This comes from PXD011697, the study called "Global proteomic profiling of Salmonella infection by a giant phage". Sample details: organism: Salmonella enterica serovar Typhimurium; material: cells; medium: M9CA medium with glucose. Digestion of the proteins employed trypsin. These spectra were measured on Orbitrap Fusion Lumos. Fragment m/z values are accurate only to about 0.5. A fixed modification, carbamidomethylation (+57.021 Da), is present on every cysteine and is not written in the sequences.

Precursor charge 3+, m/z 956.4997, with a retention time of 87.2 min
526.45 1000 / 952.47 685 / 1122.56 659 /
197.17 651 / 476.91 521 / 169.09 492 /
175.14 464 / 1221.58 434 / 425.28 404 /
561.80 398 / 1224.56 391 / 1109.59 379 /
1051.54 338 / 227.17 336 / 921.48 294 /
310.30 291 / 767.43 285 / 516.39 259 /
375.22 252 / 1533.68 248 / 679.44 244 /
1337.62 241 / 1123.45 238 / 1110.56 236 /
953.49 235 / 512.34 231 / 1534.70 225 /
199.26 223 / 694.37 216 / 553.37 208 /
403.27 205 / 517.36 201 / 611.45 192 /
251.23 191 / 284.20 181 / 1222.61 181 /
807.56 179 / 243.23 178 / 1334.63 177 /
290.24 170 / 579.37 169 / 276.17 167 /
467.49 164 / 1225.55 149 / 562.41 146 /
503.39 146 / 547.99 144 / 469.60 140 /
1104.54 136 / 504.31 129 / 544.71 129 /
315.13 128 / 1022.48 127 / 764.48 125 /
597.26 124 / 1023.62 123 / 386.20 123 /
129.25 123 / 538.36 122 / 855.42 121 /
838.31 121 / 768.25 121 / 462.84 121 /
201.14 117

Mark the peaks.
y_1 (175.14), b_2 (251.23), y_2 or b_5²⁺ (290.24), y_3-NH3 (386.20), y_3 (403.27), b_9²⁺ (476.91), y_4 (516.39), b_10²⁺ (526.45), b_11²⁺ (561.80), b_5 (579.37), b_12²⁺ (611.45), y_5 (679.44), b_6 (694.37), y_13²⁺ (767.43), y_6 (807.56), b_8 (838.31), y_7 (921.48), b_9 (952.47), b_9 M+1 (953.49), y_8 (1022.48), b_10 (1051.54), b_11-H2O (1104.54), y_9 (1109.59), y_9 M+1 (1110.56), b_11 (1122.56), b_11 M+1 (1123.45), b_12 (1221.58), b_12 M+1 (1222.61), y_10 (1224.56), y_10 M+1 (1225.55), b_13 (1334.63), y_11 (1337.62), y_13 (1533.68), y_13 M+1 (1534.70)

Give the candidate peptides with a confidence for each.
IHSQLDSGNVAVLPVIDSTNQYLLDR
Posterior probability: 99%

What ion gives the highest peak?
m/z 526.45 corresponds to b_10²⁺, i.e. the first 10 residues (IHSQLDSGNV), charge 2+.

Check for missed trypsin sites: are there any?
No missed cleavages.

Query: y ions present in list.
y1, y3, y4, y5, y6, y7, y8, y9, y10, y11 and y13.

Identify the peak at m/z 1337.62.
The ion y_11 gives the peak at m/z 1337.62; it corresponds to the last 11 residues (IDSTNQYLLDR), charge 1+.